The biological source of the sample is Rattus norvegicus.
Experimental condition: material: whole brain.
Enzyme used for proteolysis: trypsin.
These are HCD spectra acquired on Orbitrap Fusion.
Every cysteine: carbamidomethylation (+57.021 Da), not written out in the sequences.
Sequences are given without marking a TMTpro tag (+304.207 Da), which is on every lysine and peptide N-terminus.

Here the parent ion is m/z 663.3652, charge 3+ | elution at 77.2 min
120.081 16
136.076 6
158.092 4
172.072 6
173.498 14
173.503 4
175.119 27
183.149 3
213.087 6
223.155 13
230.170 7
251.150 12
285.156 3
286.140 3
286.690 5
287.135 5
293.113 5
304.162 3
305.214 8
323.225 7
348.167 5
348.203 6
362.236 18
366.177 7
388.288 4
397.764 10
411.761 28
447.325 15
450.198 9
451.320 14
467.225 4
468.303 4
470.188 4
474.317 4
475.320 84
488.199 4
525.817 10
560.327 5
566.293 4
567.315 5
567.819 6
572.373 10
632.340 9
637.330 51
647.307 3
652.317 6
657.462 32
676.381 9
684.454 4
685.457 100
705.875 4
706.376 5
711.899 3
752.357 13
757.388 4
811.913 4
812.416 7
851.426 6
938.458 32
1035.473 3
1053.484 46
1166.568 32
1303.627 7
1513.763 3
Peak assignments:
m/z 685.457: b(4)
m/z 475.320: b(2)
m/z 637.330: y(5)
m/z 1053.484: y(9)
m/z 1166.568: y(10)
m/z 938.458: y(8)
m/z 657.462: a(4)
m/z 411.761: b(5) 2+
m/z 175.119: y(1)
m/z 362.236: b(1)
m/z 447.325: a(2)
m/z 752.357: y(6)
m/z 223.155: LH-CO internal
m/z 251.150: LH internal
m/z 525.817: b(7) 2+
m/z 572.373: b(3)
m/z 450.198: y(3)-NH3
m/z 676.381: b(10) 2+
m/z 305.214: tag ion
m/z 366.177: HLD internal
m/z 1303.627: y(11)
m/z 136.076: immonium Y
m/z 348.203: PLH internal
m/z 652.317: y(11) 2+
m/z 851.426: y(7)
m/z 560.327: b(8)-H2O 2+
m/z 287.135: y(2)-NH3
m/z 293.113: YE internal
m/z 467.225: y(3)
m/z 468.303: b(6) 2+
m/z 566.293: y(4)
m/z 757.388: y(13) 2+
m/z 158.092: y(1)-NH3
m/z 1513.763: y(13)
m/z 286.140: VDA internal
m/z 711.899: b(11) 2+
m/z 304.162: y(2)
m/z 1035.473: y(9)-H2O
Best hit: GLPLHLDSVDAVYER (prob. 99%)
Calculated mass: 1987.0699 Da
Matched intensity: 80%
Bonds covered: 14 of 14
Protein match: Matrix metallopeptidase 17 (Mmp17, D3ZXJ0)
Protein positions: 386-400
Protein's organism: Rattus norvegicus
Order taken from the database: none